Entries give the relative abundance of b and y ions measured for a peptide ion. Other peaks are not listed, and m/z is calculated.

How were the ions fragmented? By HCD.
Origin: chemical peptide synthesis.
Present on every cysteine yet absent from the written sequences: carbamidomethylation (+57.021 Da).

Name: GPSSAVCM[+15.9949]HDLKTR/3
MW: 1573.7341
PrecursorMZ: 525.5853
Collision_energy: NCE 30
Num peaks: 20
155.081 29 b2
175.119 6 y1
242.114 13 b3
276.167 5 y2
329.146 2 b4
385.219 3 y6(2+)
400.183 2 b5
404.262 4 y3
458.737 4 y7(2+)
499.251 1 b6
517.346 9 y4
538.752 26 y8(2+)
588.287 37 y9(2+)
623.805 40 y10(2+)
632.373 7 y5
667.321 53 y11(2+)
710.837 100 y12(2+)
769.432 7 y6
916.467 3 y7
1076.498 5 y8

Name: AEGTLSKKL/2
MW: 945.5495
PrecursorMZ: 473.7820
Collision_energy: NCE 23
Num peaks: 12
201.087 60 b2
258.108 7 b3
260.197 13 y2
359.156 7 b4
373.742 60 y7(2+)
408.235 20 b8(2+)
438.263 27 y8(2+)
475.324 20 y4
588.408 20 y5
689.456 7 y6
746.477 100 y7
815.462 13 b8

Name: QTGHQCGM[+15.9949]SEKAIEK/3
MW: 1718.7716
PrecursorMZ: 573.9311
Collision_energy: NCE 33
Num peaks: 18
147.113 100 y1
230.114 14 b2
276.155 50 y2
294.689 7 y5(2+)
389.239 14 y3
402.727 21 y7(2+)
424.194 14 b4
460.277 36 y4
504.755 14 y9(2+)
584.770 29 y10(2+)
588.372 29 y5
717.414 14 y6
745.840 50 y13(2+)
787.340 14 b14(2+)
796.364 29 y14(2+)
804.446 43 y7
1008.503 7 y9
1132.415 14 b10